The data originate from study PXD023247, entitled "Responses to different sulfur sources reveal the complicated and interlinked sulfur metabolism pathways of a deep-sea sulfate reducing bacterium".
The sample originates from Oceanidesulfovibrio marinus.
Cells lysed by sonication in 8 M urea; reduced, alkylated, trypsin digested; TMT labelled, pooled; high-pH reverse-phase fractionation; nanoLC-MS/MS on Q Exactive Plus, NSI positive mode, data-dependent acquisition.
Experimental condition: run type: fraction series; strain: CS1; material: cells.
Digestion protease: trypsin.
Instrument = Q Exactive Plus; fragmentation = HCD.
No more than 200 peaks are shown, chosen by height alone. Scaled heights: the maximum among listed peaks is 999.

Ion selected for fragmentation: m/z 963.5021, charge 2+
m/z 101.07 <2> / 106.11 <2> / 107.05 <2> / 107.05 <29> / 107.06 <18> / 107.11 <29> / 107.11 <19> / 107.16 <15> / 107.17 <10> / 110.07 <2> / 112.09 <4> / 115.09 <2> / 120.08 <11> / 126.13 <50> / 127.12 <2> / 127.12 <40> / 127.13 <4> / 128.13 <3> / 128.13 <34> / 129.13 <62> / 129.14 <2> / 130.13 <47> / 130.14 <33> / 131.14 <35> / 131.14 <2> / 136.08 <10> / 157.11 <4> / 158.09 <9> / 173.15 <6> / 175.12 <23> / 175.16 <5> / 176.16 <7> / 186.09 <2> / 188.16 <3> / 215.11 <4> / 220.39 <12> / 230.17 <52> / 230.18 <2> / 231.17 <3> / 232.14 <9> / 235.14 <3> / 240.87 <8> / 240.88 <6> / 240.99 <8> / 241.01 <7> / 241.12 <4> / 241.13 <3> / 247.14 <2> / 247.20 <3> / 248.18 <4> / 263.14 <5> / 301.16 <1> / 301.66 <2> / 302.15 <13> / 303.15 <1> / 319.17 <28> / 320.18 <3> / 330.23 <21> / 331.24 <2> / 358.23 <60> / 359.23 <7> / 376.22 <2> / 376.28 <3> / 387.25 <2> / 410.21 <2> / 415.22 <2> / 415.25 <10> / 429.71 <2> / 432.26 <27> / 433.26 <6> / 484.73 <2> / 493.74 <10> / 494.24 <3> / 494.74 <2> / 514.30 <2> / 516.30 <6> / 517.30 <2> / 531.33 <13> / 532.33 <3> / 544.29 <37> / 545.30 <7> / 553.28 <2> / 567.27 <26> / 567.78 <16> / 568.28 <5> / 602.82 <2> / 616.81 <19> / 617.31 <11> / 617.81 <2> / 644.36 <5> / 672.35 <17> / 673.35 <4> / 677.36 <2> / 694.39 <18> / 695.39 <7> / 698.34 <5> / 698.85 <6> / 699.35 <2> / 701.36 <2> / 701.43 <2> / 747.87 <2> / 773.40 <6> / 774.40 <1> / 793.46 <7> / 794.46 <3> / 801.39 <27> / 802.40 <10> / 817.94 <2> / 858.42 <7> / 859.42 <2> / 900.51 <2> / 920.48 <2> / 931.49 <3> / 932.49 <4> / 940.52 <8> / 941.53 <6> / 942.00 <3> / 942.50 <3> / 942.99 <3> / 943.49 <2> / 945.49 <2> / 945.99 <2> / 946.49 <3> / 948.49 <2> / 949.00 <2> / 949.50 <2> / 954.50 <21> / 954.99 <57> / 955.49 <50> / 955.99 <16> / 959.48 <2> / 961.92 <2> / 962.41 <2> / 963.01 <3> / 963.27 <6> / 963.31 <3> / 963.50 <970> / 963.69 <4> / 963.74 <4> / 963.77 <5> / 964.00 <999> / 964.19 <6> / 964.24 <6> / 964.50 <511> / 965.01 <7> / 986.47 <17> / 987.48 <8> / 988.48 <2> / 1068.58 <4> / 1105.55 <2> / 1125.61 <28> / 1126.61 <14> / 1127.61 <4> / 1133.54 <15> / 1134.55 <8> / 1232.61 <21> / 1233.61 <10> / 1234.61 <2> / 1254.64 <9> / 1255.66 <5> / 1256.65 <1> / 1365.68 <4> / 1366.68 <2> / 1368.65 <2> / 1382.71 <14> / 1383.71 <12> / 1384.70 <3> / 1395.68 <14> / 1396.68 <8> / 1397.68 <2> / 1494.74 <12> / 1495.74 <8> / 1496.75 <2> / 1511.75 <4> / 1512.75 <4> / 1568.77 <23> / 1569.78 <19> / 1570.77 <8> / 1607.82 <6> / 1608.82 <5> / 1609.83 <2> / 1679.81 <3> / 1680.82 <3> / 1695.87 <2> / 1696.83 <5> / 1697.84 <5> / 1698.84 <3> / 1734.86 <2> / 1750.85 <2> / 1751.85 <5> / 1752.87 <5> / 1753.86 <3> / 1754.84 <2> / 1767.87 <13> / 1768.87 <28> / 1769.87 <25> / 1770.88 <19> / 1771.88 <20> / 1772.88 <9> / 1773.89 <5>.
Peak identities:
101.07 imm Q
112.09 imm R-17
120.08 imm F
126.13 tag reporter
127.12 tag reporter
127.12 tag reporter
127.13 tag reporter
128.13 tag reporter
128.13 tag reporter
129.13 tag reporter
129.14 tag reporter
130.13 tag reporter
130.14 tag reporter
131.14 tag reporter
131.14 tag reporter
136.08 imm Y
157.11 y1-18
158.09 y1-17
175.12 y1
186.09 internal GQ
215.11 y2-17
230.17 tag ion
231.17 tag ion isotope
232.14 y2
235.14 internal VY-28
247.14 internal FV
263.14 internal VY
301.16 y3-18
302.15 y3-17
303.15 y3-17 isotope
319.17 y3
320.18 y3 isotope
330.23 a1
331.24 a1 isotope
358.23 b1
359.23 b1 isotope
376.22 internal YVI
387.25 a2
410.21 internal FVY
415.25 b2
432.26 y4
433.26 y4 isotope
514.30 y5-17
516.30 a3
517.30 a3 isotope
531.33 y5
532.33 y5 isotope
544.29 b3
545.30 b3 isotope
644.36 a4
672.35 b4
673.35 b4 isotope
677.36 y6-17
694.39 y6
695.39 y6 isotope
773.40 a5
774.40 a5 isotope
793.46 y7
794.46 y7 isotope
801.39 b5
802.40 b5 isotope
858.42 b6
859.42 b6 isotope
940.52 y8
941.53 y8 isotope
954.50 p-18^2+
954.99 p-17^2+
955.49 p-17^2+ isotope
955.99 p-17^2+ 2nd isotope
963.50 p^2+
986.47 b7
987.48 b7 isotope
988.48 b7 2nd isotope
1068.58 y9
1105.55 a8
1125.61 y10
1126.61 y10 isotope
1127.61 y10 2nd isotope
1133.54 b8
1134.55 b8 isotope
1232.61 b9
1233.61 b9 isotope
1234.61 b9 2nd isotope
1254.64 y11
1255.66 y11 isotope
1365.68 y12-17
1366.68 y12-17 isotope
1382.71 y12
1383.71 y12 isotope
1384.70 y12 2nd isotope
1395.68 b10
1396.68 b10 isotope
1397.68 b10 2nd isotope
1494.74 b11
1495.74 b11 isotope
1496.75 b11 2nd isotope
1511.75 y13
1512.75 y13 isotope
1568.77 y14
1569.78 y14 isotope
1570.77 y14 2nd isotope
1607.82 b12
1608.82 b12 isotope
1609.83 b12 2nd isotope
1734.86 b14-17
Proposed peptides:
1) (+229.16)-QGEQEGQFVYVISGR, 99%
Modified residues: a TMT 6/10/11-plex tag on the N-terminus; Precursor mass error: +2.6 ppm; Protein's organism: Oceanidesulfovibrio marinus